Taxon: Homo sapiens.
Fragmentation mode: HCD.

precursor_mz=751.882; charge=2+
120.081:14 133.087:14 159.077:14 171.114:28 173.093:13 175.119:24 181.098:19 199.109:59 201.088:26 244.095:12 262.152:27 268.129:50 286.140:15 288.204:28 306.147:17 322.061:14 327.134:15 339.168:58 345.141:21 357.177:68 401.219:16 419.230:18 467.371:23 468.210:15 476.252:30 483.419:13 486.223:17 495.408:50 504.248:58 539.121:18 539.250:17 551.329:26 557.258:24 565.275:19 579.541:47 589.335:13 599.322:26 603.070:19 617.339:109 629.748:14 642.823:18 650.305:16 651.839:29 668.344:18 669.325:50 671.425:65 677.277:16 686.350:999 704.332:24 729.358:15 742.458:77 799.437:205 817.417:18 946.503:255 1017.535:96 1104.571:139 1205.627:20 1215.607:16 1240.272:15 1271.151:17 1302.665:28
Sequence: AEPTSAFLPPTESR
Chance of being right: 0.99
Monoisotopic mass: 1501.7413 Da | Matched intensity: 74% | Neutral mass: 1501.749 Da | Residues the ladder does not order: A1-E2, P9-E12
Annotation:
* 686.350 = y6
* 946.503 = y8
* 799.437 = y7
* 1104.571 = y10
* 1017.535 = y9
* 357.177 = int PTSA
* 199.109 = int PT
* 504.248 = int PTSAF
* 669.325 = y6-17
* 268.129 = int PTS-18
* 651.839 = y12^2
* 171.114 = int PT-28
* 1302.665 = y12
* 262.152 = y2
* 201.088 = b2
* 704.332 = b7
* 175.119 = y1
* 557.258 = b6
* 1205.627 = y11
* 181.098 = int PT-18
* 419.230 = int SAFL
* 817.417 = b8
* 668.344 = y6-18
* 306.147 = int SAF
* 539.250 = b6-18
* 486.223 = b5
* 286.140 = int PTS
* 468.210 = b5-18
* 159.077 = int SA
* 120.081 = immonium F
* 173.093 = a2